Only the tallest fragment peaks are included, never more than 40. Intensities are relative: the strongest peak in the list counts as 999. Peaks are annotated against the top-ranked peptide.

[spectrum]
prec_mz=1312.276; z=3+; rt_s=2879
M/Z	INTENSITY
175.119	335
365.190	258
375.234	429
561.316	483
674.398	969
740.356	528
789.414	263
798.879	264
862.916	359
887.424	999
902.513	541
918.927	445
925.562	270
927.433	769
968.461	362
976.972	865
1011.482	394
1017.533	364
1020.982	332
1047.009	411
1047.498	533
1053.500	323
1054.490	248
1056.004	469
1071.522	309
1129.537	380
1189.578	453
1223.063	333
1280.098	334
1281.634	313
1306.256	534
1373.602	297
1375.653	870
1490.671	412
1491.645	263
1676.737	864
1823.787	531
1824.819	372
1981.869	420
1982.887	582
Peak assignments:
mz,ion
175.119,y1
375.234,y3
561.316,y4
674.398,y5
789.414,y6
902.513,y7
1017.533,y8
1189.578,y10
1375.653,y12
1490.671,y13
1676.737,y15
1823.787,y16
1981.869,y18
365.190,b3
740.356,b6
887.424,b7
1071.522,b9
1281.634,b11
798.879,b14^2
862.916,b15^2
927.433,b16^2
976.972,b17^2
1056.004,b19^2
1129.537,b20^2
1280.098,b23^2
1053.500,b9-H2O
1054.490,b9-NH3
918.927,b16-NH3^2
968.461,b17-NH3^2
1011.482,b18-H2O^2
1047.009,b19-H2O^2
1047.498,b19-NH3^2
1306.256,prec-NH3^3
1982.887,y18 isotope
Putative peptide: NLHTHHFPSPLSNNQEVSAFGEDGEGDDLDLWTVR at M+1 - good
Modifications: none | Chemical formula: C171H249N49O59 | Calculated monoisotopic mass: 3932.7990 Da | Explained intensity: 90% | Protein match: Stromal cell-derived factor 2-like protein 1 (SDF2L1, Q9HCN8) | Observed mass: 3933.806 Da (M+1 peak) | Residues the ladder does not order: N1-H3, T4-H6, P8-S9, P10-L11, S12-N14, S18-A19, G21-E22, G24-E25, G26-D27, T33-V34

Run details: Species: Homo sapiens. Digestion of the proteins employed trypsin. Fragmentation: HCD.